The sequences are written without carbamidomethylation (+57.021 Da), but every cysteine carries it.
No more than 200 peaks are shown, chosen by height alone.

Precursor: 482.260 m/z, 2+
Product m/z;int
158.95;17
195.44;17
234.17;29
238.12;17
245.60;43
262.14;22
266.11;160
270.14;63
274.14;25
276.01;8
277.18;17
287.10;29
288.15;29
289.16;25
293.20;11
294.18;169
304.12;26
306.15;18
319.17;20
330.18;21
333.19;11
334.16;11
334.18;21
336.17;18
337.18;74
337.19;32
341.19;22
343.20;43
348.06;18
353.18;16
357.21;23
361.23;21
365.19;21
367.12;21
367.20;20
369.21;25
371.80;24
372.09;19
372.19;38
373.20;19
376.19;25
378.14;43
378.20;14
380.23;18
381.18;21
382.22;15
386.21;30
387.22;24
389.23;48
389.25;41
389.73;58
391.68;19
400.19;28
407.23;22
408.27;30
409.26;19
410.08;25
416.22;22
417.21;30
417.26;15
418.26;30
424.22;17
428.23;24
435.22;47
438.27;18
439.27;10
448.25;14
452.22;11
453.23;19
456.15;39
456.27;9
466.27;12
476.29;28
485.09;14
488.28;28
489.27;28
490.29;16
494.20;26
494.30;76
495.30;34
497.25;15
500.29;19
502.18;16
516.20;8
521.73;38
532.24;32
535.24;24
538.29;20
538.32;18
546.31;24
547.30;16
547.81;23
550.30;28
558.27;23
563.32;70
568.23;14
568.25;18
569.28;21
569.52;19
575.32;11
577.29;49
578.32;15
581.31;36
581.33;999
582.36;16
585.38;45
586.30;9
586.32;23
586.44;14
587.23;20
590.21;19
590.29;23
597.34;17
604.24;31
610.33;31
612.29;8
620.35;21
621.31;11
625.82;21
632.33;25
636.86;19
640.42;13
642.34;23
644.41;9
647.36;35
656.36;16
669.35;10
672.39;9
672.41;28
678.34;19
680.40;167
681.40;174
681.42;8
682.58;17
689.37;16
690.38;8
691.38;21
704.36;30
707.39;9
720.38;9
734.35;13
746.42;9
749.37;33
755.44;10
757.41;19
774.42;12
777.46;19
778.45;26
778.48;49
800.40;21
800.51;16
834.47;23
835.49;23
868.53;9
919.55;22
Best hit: EGPVSSLFK (prob. 99%)
Formula: C44H70N10O14 | Calculated mass: 962.5073 Da | Source protein: tRNA-aminoacylation cofactor arc1 (SPAC30C2.04, Q9P6K7) | Position in protein: 80-88 | Protein's organism: Schizosaccharomyces pombe | Measured neutral mass: 962.505 Da | Order taken from the database: S6-L7, F8-K9
Identified fragments:
mz,ion
581.33,y5+
294.18,y2+
680.40,y6+
266.11,b3-H2O+
494.30,y4+
563.32,y5-H2O+
389.23,y7++
435.22,SSLF internal
389.25,y3-H2O+
495.30,y4+ M+1
476.29,y4-H2O+
274.14,VSS internal
834.47,y8+
365.19,b4-H2O+
777.46,y7+
380.23,y7-H2O++
452.22,b5-H2O+

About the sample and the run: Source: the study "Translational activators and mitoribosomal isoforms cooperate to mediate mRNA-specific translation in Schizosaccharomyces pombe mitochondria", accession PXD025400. This sample is of Schizosaccharomyces pombe 927 origin. The sample: material: mitochondria; extract: anti-cMyc immunoprecipitate. The proteins underwent trypsin digestion. The spectra were recorded on timsTOF Pro.